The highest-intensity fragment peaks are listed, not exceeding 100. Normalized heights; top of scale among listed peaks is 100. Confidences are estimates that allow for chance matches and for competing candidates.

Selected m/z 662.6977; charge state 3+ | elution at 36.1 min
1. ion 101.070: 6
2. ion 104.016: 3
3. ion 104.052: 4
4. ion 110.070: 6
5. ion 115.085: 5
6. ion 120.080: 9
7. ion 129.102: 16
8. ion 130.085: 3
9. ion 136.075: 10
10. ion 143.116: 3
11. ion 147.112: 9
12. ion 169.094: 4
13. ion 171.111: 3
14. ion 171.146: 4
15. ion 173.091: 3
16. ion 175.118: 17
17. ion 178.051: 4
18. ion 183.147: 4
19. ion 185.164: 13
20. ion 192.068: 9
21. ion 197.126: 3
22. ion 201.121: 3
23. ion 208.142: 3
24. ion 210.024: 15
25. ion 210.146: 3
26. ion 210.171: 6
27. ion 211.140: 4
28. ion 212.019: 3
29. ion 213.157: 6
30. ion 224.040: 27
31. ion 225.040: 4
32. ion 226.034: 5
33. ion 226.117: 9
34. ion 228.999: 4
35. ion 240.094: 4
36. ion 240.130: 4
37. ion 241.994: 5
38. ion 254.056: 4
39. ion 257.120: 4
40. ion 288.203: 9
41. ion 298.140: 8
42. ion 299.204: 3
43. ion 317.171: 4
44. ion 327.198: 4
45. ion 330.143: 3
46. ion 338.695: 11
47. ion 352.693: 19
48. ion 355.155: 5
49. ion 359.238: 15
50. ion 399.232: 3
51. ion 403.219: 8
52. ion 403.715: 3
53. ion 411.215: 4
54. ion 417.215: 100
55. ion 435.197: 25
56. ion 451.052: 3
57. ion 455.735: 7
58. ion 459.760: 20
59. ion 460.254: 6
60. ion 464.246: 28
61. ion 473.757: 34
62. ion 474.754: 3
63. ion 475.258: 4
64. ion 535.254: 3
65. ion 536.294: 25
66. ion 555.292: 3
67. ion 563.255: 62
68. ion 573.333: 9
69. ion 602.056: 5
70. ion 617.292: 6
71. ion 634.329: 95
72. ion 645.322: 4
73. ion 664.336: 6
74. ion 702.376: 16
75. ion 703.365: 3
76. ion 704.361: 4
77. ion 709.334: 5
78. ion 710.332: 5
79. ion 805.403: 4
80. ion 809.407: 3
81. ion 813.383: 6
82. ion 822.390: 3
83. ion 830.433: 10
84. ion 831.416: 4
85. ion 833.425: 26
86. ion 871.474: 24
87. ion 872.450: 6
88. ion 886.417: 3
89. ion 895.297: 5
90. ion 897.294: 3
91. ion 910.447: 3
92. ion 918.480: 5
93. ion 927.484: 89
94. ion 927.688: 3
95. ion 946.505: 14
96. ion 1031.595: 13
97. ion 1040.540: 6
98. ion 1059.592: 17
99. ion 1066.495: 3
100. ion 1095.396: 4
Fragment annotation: 175.118 [y1]; 288.203 [y2]; 359.238 [y3]; 573.333 [y5]; 702.376 [y6]; 830.433 [y7]; 927.484 [y8]; 464.246 [y8^2+]; 399.232 [b3]; 536.294 [b4]; 352.693 [b6^2+]; 833.425 [b7]; 417.215 [b7^2+]; 946.505 [b8]; 473.757 [b8^2+]; 1059.592 [b9]; 455.735 [y8-NH3^2+]; 1031.595 [a9]; 226.117 [int PQ]; 298.140 [int PAE]; 435.197 [int EHPA]; 101.070 [Q immonium]; 110.070 [H immonium]
Top candidate: LREHPAEILPQEVDALR, probability 99%
Modified residues: none
Chemical formula: C87H144N26O27
Share of listed intensity explained: 46%
Backbone bonds with an ion: 12 of 16
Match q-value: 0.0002
Observed mass: 1985.071 Da
Order not shown by the fragments: L1-E3, P5-A6, V13-D14

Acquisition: Protein digestion was performed with trypsin. The mass spectrometer used for acquisition was Q Exactive HF.